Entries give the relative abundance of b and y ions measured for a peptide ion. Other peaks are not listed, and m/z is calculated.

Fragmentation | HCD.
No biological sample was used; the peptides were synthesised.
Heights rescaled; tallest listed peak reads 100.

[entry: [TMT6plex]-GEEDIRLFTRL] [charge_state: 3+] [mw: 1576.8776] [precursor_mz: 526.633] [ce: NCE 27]
403.26 / 6 y6²⁺
459.80 / 100 y7²⁺
581.83 / 1 y9²⁺
660.30 / 44 b4
END

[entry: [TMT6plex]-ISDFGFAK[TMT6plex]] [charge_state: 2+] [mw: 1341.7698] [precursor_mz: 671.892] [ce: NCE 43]
343.25 / 54 b1
376.28 / 60 y1
430.29 / 18 b2
447.31 / 48 y2
545.31 / 100 b3
594.38 / 18 y3
651.40 / 26 y4
692.38 / 15 b4
749.40 / 27 b5
798.47 / 34 y5
896.47 / 20 b6
913.50 / 6 y6
967.51 / 7 b7
1000.53 / 19 y7
END

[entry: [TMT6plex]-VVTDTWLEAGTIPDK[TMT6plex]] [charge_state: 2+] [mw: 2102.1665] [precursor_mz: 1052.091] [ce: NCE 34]
329.24 / 26 b1
376.28 / 55 y1
428.31 / 20 b2
491.30 / 1 y2
529.35 / 8 b3
588.36 / 100 y3
644.38 / 41 b4
701.44 / 11 y4
745.43 / 18 b5
802.49 / 5 y5
859.51 / 15 y6
930.55 / 15 y7
931.51 / 19 b6
1044.59 / 16 b7
1059.59 / 10 y8
1172.67 / 9 y9
1173.64 / 20 b8
1244.67 / 11 b9
1301.69 / 5 b10
1358.75 / 7 y10
1402.74 / 8 b11
1459.80 / 5 y11
1515.83 / 4 b12
1574.83 / 1 y12
1675.87 / 2 y13
1727.91 / 2 b14
1774.94 / 1 y14
END

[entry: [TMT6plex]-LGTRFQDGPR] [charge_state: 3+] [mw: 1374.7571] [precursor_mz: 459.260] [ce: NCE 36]
165.10 / 2 y3²⁺
175.12 / 24 y1
272.17 / 4 y2
329.19 / 100 y3
343.25 / 8 b1
400.28 / 10 b2
402.75 / 3 b5²⁺
444.22 / 11 y4
466.78 / 9 b6²⁺
501.32 / 9 b3
517.26 / 8 y9²⁺
524.29 / 73 b7²⁺
552.80 / 27 b8²⁺
572.28 / 11 y5
601.33 / 8 b9²⁺
719.35 / 12 y6
804.49 / 1 b5
875.45 / 2 y7
END

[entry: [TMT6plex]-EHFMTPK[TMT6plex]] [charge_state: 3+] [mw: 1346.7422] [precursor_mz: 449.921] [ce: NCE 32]
237.17 / 29 y2²⁺
248.64 / 22 b2²⁺
287.69 / 3 y3²⁺
322.17 / 48 b3²⁺
353.21 / 1 y4²⁺
359.21 / 16 b1
376.28 / 31 y1
387.69 / 10 b4²⁺
438.22 / 2 b5²⁺
473.33 / 93 y2
496.27 / 100 b2
574.38 / 18 y3
643.34 / 27 b3
705.42 / 8 y4
774.38 / 5 b4
875.43 / 2 b5
END

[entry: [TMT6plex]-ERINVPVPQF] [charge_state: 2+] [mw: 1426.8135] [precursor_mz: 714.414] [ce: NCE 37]
166.09 / 21 y1
294.14 / 22 y2
359.21 / 5 b1
391.20 / 78 y3
421.26 / 23 b5²⁺
469.78 / 100 b6²⁺
515.31 / 17 b2
519.32 / 48 b7²⁺
567.85 / 11 b8²⁺
587.32 / 2 y5
628.40 / 5 b3
631.87 / 14 b9²⁺
742.44 / 26 b4
841.51 / 38 b5
913.51 / 3 y8
938.56 / 26 b6
1037.63 / 89 b7
END

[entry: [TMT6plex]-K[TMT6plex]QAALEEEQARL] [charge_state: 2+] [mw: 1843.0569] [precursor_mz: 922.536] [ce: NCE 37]
359.24 / 11 y3
487.30 / 66 y4
550.35 / 55 b6²⁺
587.43 / 100 b1
614.87 / 76 b7²⁺
616.34 / 57 y5
679.39 / 85 b8²⁺
715.49 / 42 b2
743.42 / 69 b9²⁺
745.38 / 53 y6
778.94 / 32 b10²⁺
786.52 / 36 b3
856.99 / 50 b11²⁺
874.43 / 14 y7
970.64 / 21 b5
987.51 / 20 y8
1058.55 / 32 y9
1099.69 / 42 b6
1129.58 / 23 y10
1228.73 / 45 b7
1257.64 / 41 y11
1357.77 / 21 b8
END